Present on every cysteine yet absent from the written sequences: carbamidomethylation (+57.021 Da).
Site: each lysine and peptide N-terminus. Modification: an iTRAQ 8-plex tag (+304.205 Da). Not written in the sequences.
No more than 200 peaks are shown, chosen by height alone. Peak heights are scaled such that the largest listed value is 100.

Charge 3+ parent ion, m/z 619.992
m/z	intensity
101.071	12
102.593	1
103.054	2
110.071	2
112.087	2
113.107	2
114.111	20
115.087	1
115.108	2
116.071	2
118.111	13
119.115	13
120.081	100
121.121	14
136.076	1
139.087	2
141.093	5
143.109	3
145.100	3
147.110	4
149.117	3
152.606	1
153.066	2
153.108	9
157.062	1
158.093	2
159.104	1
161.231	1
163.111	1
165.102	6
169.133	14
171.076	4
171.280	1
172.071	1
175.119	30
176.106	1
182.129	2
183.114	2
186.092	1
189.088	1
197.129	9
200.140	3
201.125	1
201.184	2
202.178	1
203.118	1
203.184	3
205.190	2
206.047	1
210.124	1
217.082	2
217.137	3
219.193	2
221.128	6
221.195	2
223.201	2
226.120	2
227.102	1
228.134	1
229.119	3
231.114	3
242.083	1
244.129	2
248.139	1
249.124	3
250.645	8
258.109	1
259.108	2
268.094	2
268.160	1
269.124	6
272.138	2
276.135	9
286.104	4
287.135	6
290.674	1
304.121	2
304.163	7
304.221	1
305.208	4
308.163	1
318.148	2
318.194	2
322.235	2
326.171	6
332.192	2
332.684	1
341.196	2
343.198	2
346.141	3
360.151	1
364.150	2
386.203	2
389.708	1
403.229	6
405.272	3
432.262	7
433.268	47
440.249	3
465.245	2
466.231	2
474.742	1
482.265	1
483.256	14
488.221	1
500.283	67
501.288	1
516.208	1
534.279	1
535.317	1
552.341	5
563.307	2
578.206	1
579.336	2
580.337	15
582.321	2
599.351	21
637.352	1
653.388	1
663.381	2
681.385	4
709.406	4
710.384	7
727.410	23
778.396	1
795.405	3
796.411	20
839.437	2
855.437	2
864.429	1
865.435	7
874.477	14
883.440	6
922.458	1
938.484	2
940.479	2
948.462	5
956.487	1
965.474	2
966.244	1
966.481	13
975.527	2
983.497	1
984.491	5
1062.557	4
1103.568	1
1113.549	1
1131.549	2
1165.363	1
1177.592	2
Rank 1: QFTDSTFQVPVER
Confidence: firm, 99%
Competing matches: none close
Elemental formula: C76[13C]7H128N21[15N]O26 | Calculated mass: 1856.9575 Da | Share of listed intensity explained: 65% | Bond coverage: 12 of 12 | Stretches of unproven order: none
Peak annotations:
500.283,y4
433.268,b1
175.119,y1
727.410,y6
599.351,y5
796.411,b4
114.111,reporter
580.337,b2
121.121,reporter
874.477,y7
169.133,int. VP-CO
483.256,y4-NH3
118.111,reporter
119.115,reporter
966.481,b6-H2O
101.071,imm(Q)
197.129,int. VP
276.135,int. FQ
250.645,y4²⁺
710.384,y6-NH3
865.435,b5-H2O
304.163,y2
883.440,b5
403.229,y3
326.171,int. PVE
287.135,y2-NH3
221.128,int. FT-CO
552.341,a2
984.491,b6
171.076,int. ST-H2O
681.385,b3
709.406,y6-H2O
1062.557,y9
231.114,int. FT-H2O
249.124,int. FT
405.272,a1
200.140,int. QV-CO
229.119,int. VE
346.141,int. FTD-H2O
158.093,y1-NH3
217.082,int. TD
582.321,y5-NH3
563.307,b2-NH3
1177.592,y10
115.108,reporter
975.527,y8
112.087,imm(R-NH3)
1131.549,b7
113.107,reporter
386.203,y3-NH3
364.150,int. FTD
663.381,b3-H2O
501.288,y4 13C
189.088,int. ST
778.396,b4-H2O
228.134,int. QV
248.139,int. FQ-CO
201.125,int. VE-CO
482.265,y4-H2O
1113.549,b7-H2O
1103.568,a7
308.163,int. PVE-H2O
653.388,a3

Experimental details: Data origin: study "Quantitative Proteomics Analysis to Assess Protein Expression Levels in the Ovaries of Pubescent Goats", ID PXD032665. Taxon: Capra hircus. The sample was digested using trypsin. Mass spectrometer used: Q Exactive HF.